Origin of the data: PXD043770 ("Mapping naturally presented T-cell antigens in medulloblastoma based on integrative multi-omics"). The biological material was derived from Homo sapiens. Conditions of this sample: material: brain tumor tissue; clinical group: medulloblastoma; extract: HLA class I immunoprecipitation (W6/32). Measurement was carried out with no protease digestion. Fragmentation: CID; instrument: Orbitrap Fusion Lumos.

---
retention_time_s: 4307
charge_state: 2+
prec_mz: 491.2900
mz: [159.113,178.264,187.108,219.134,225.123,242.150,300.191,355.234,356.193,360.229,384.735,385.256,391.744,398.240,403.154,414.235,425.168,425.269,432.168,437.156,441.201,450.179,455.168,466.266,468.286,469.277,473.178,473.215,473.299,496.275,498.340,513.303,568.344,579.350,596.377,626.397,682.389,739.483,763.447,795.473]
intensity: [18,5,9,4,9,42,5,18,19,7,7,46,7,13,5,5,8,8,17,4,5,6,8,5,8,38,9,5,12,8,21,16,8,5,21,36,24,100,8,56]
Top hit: SVLNVLHSL
Match probability: 99%
Lower-ranked matches: none
Modifications: none | Elemental formula: C44H76N12O13 | Calculated monoisotopic mass: 980.5655 Da | Mass error: -0.0 ppm | Intensity explained: 35% | Cleavages seen: 6 of 8 | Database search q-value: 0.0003 | Protein's organism: Homo sapiens
Peaks accounted for: y2 at 219.134, y3 at 356.193, y4 at 469.277, y5 at 568.344, y6 at 682.389, y7 at 795.473, y7²⁺ at 398.240, b2 at 187.108, b3 at 300.191, b4 at 414.235, b5 at 513.303, b7 at 763.447, b5-NH3 at 496.275, a2 at 159.113
Further peaks fit a co-eluting peptide: LQLQLPRL, charge 2, m/z 490.82; its peaks: b2 at 242.150, b3 at 355.234, y3 at 385.256, y4 at 498.340, b5 at 596.377, y5 at 626.397, y6 at 739.483